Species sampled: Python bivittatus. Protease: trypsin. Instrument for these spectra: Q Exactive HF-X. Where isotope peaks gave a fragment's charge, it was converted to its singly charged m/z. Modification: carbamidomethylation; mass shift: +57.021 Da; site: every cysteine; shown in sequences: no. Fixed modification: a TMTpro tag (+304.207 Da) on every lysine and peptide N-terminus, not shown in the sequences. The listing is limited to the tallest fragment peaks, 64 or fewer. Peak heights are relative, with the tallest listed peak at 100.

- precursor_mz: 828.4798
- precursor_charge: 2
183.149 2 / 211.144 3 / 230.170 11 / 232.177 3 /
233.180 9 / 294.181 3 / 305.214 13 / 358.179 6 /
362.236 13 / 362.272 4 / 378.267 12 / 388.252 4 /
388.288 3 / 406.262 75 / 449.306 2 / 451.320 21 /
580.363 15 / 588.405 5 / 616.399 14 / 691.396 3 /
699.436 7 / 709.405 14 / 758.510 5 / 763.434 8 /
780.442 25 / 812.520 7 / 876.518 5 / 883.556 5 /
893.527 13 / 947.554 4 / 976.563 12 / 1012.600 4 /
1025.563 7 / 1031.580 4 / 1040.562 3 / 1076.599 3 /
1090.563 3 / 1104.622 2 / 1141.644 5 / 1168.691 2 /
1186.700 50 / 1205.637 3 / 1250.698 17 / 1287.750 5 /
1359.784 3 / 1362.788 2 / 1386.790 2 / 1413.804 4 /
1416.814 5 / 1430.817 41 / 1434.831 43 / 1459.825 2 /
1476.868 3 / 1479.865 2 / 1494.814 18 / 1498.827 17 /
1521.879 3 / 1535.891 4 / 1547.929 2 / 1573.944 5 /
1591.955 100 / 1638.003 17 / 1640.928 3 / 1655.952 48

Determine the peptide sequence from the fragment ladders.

Precursor (2+) at m/z 828.4798: neutral mass 1654.945 Da.

y ions in order from the C-terminus, measured from water plus a proton (19.018):
y1 451.320: +432.302 = K(+304.21)
y2 580.363: +129.043 = E
y3 709.405: +129.042 = E
y4 780.442: +71.037 = A
y5 893.527: +113.085 = L/I
y6 1040.562: +147.035 = M(+15.99)
y8 1250.698: +210.136 = a gap, perhaps L/I + P
Between the last y ion and the whole peptide (MH+): 405.25 = T with the terminal +304.21

For the b series, read from the N-terminus and start from a proton (1.007):
b1 406.262: +405.255 = T with the terminal +304.21
b3 616.399: +210.137 = a gap, perhaps L/I + P
b4 763.434: +147.035 = M(+15.99)
b5 876.518: +113.084 = L/I
b6 947.554: +71.036 = A
b7 1076.599: +129.045 = E
b8 1205.637: +129.038 = E
From the last b ion up to MH+ less water: 432.30 = K(+304.21)

These singly charged ions give only part of the sequence: T[gap 210.137]M[Oxidation]LAEEK. L = Leu or Ile.

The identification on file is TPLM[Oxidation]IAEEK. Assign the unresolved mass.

Gap 210.137 -> PL (210.137)
Calculated mass 1654.946 Da; observed 1654.945 Da.

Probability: 99%
Peak identities: 305.214: whole tag; 358.179: int. PLM[Oxidation]; 378.267: a1; 406.262: b1; 451.320: y1; 580.363: y2; 588.405: a3; 616.399: b3; 691.396: y3-H2O; 699.436: b4-CH4SO; 709.405: y3; 763.434: b4; 780.442: y4; 812.520: b5-CH4SO; 876.518: b5; 883.556: b6-CH4SO; 893.527: y5; 947.554: b6; 976.563: y6-CH4SO; 1012.600: b7-CH4SO; 1040.562: y6; 1076.599: b7; 1141.644: b8-CH4SO; 1186.700: y8-CH4SO; 1205.637: b8; 1250.698: y8; 1655.952: precursor